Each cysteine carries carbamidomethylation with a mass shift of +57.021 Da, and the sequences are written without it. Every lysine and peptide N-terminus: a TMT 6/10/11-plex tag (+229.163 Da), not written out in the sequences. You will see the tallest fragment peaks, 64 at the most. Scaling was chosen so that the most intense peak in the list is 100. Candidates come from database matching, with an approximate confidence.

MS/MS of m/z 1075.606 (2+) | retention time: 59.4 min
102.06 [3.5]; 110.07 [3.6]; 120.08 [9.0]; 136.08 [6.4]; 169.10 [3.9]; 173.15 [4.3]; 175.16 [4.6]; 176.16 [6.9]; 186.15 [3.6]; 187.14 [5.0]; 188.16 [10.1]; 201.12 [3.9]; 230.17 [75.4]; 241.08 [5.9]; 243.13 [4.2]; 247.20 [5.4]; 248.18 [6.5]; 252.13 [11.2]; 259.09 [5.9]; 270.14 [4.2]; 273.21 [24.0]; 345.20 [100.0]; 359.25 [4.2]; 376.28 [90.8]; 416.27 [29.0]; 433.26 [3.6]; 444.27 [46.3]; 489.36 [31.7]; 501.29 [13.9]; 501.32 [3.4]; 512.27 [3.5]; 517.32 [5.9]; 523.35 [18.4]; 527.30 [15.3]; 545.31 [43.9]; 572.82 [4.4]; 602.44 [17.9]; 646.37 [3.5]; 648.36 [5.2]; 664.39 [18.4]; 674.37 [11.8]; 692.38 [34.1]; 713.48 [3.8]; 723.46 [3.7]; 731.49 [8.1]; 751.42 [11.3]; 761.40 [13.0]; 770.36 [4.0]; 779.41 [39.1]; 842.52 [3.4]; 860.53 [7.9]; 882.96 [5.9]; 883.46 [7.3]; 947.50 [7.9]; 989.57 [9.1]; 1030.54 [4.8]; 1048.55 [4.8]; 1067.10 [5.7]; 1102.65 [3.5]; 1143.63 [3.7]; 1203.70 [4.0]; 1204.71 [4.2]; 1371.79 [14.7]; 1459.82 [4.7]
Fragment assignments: 376.28 is y1, 489.36 is y2, 602.44 is y3, 731.49 is y4, 860.53 is y5, 989.57 is y6, 1102.65 is y7, 1203.70 is y8, 1371.79 is y10, 345.20 is b1, 444.27 is b2, 545.31 is b3, 692.38 is b4, 779.41 is b5, 947.50 is b7, 1048.55 is b8, 359.25 is y1-NH3, 713.48 is y4-H2O, 842.52 is y5-H2O, 527.30 is b3-H2O, 674.37 is b4-H2O, 761.40 is b5-H2O, 1030.54 is b8-H2O, 1143.63 is b9-H2O, 416.27 is a2, 517.32 is a3, 664.39 is a4, 751.42 is a5, 169.10 is internal PA, 201.12 is internal VT, 241.08 is internal EE-H2O, 243.13 is internal IE, 252.13 is internal PAT-H2O, 259.09 is internal EE, 270.14 is internal PAT, 512.27 is internal PATIE, 102.06 is E immonium, 120.08 is F immonium, 230.17 is cleaved tag, 1204.71 is y8 iso1
Call: DVTFSPATIEEELIK, 99%
Modified residues: only the fixed ones
Chemical formula: C92[13C]8H162N18[15N]2O31
Explained intensity: 81%
Backbone bonds with an ion: 13 of 14
Protein: Mesencephalic astrocyte-derived neurotrophic factor (Manf, Q9CXI5)
Protein positions: 45-59
Precursor neutral mass: 2149.197 Da
Order not shown by the fragments: P6-A7

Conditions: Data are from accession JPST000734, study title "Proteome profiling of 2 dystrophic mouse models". The sample is from Mus musculus. Recorded for this sample: strain: C57BL/6 background; material: tibialis anterior muscle; health: mixed: healthy and Duchenne muscular dystrophy models; time: 16 weeks of age; multiplexed genotypes: wild type, mdx, mdx52 (3 mice each); fraction: IEF fraction 17. The proteins had been digested by trypsin. MS instrument: Q Exactive | fragmentation: HCD.